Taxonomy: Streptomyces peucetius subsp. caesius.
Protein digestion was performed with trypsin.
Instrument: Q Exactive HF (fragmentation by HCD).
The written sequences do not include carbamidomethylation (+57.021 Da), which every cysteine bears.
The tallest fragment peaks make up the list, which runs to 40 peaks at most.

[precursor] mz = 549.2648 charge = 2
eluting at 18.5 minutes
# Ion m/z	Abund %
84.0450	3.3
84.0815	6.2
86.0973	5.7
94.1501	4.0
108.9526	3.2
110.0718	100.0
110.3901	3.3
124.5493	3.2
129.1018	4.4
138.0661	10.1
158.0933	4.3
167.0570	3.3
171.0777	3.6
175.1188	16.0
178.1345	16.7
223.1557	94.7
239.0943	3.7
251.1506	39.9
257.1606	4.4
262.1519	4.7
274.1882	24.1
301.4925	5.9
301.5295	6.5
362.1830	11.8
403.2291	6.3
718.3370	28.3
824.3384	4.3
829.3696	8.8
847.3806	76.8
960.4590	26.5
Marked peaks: y(1) (175.1188) | y(2) (274.1882) | y(3) (403.2291) | y(6) (718.3370) | y(7) (847.3806) | y(8) (960.4590) | b(2) (251.1506) | b(7) (824.3384) | y(1)-17 (158.0933) | y(2)-17 (257.1606) | y(7)-18 (829.3696) | b(3)-18 (362.1830) | a(2) (223.1557) | imm(E-18) (84.0450) | imm(L/I) (86.0973) | imm(H) (110.0718)
Likeliest peptide: HIEGEEEVR, probability 99%
Share of listed intensity explained: 85% | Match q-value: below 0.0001 | Protein's organism: Streptomyces peucetius | Residues whose order the peaks leave open: G4-E6